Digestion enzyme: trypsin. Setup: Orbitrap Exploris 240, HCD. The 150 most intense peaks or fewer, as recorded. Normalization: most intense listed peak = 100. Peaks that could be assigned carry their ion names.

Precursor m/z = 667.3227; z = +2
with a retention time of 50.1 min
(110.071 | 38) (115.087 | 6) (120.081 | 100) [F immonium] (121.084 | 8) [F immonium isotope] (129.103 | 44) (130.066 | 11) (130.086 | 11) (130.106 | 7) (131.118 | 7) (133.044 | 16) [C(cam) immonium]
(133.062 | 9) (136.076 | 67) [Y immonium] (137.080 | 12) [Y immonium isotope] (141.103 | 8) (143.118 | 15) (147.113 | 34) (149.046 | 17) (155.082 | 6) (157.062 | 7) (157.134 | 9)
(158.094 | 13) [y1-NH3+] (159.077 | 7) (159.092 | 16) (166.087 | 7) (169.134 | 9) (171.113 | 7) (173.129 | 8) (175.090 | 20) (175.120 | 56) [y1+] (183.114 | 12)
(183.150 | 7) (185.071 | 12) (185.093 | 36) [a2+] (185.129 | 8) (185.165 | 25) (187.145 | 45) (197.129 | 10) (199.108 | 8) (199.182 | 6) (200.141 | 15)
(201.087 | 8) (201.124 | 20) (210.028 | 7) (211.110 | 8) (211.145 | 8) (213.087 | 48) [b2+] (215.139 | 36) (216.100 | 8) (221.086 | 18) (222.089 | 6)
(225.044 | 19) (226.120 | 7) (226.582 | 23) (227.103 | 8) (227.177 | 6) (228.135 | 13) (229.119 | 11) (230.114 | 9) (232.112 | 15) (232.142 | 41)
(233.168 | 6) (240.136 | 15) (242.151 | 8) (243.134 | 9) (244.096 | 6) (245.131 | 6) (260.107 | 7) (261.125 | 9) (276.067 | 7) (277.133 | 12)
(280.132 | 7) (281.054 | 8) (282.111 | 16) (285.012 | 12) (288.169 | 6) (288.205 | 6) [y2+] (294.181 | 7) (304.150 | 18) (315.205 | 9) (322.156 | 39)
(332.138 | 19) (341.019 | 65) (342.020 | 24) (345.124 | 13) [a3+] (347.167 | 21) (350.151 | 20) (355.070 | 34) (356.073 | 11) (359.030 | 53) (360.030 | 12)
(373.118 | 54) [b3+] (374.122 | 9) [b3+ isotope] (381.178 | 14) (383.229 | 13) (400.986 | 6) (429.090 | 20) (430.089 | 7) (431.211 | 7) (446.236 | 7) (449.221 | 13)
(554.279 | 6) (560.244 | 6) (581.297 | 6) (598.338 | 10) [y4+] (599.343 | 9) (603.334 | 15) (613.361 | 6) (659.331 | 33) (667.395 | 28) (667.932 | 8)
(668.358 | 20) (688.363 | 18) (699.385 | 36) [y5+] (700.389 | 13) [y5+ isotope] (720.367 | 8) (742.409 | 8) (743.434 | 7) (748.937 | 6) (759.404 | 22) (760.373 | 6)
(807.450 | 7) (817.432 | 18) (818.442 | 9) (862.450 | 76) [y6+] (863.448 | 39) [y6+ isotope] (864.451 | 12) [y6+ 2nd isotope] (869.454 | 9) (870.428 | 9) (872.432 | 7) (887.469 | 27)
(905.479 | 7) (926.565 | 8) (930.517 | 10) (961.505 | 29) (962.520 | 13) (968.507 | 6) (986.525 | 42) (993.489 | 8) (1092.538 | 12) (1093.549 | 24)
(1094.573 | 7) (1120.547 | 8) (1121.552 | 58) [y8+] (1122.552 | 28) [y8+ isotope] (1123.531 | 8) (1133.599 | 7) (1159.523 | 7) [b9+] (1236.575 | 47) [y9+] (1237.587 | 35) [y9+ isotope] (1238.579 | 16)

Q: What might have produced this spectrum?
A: PDC[Carbamidomethyl]VYTFYLR, probability 0.99

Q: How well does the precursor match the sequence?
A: The calculated m/z is 667.3159, so the error is +10.2 ppm.

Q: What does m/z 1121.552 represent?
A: What appears at m/z 1121.552 is y8+, namely the last 8 residues (CVYTFYLR), charge 1+.